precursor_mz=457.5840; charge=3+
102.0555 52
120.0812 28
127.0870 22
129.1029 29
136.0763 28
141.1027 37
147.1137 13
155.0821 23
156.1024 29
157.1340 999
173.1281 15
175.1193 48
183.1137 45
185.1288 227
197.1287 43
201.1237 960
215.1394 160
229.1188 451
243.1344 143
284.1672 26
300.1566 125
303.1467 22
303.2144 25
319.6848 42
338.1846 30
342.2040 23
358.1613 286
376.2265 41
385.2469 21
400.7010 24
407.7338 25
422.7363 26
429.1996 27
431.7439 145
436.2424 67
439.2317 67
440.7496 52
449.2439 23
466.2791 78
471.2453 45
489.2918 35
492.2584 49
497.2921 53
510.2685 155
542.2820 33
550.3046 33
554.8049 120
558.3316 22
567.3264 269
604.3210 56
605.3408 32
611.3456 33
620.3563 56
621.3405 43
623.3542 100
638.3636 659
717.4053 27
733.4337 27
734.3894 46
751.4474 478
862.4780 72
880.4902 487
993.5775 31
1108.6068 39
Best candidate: FKPPPALEC(cam)RR, 65%
Annotation: 638.3636 = b6+ | 880.4902 = b8+ | 751.4474 = b7+ | 567.3264 = b5+ | 431.7439 = b8-H2O++ | 862.4780 = b8-H2O+ | 620.3563 = b6-H2O+ | 102.0555 = imm E | 440.7496 = b8++ | 175.1193 = y1+ | 621.3405 = b6-NH3+ | 319.6848 = b6++ | 376.2265 = b7++ | 550.3046 = b5-NH3+ | 120.0812 = imm F | 733.4337 = b7-H2O+ | 284.1672 = b5++

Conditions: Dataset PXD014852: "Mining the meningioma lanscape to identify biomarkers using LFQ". The sample was sourced from Homo sapiens. Snap-frozen tissue washed in PBS, lysed in 8 M urea with sonication, trypsin digested, C18 cleanup; 1 µg peptides on nano-LC Q Exactive, 240 min gradient, label-free DDA. Sample details: material: brain tumor tissue; clinical group: meningioma. Digestion protease: trypsin. MS2 spectra: HCD, acquired on Q Exactive.